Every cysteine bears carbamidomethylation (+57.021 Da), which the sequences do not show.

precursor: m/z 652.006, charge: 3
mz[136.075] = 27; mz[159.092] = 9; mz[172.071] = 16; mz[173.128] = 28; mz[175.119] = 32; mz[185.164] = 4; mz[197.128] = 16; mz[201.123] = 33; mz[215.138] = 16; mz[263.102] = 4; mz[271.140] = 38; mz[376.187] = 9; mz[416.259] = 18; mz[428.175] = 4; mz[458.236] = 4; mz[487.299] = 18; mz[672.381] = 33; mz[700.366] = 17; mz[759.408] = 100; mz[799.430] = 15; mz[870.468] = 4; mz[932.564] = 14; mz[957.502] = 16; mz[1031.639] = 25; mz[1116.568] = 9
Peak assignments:
175.119  y1 +R
416.259  y4 +GAI
487.299  y5 +A
672.381  y7 +GQ
759.408  y8 +S
1116.568  y13
263.102  b2 +FD
376.187  b3 +I
172.071  internal-GGG
173.128  internal-VT-CO
201.123  internal-VT
271.140  internal-GGGV
136.075  Imm-Y
Putative IDs:
#1 FDIYVTVSGGGVSGQAGAIR, probable, 90%
Modified residues: none
Chemical formula: C86H136N24O28
Calculated mass: 1952.9956 Da
Share of listed intensity explained: 72%
Backbone bonds with an ion: 8 of 19

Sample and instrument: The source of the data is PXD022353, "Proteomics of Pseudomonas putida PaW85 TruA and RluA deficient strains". Species of origin: Pseudomonas putida KT2440. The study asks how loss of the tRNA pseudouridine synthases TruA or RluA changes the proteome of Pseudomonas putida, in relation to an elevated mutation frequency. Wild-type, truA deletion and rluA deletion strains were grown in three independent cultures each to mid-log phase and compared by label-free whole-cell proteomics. Proteins were proteolysed with trypsin. Mass spectrometer: LTQ Orbitrap XL.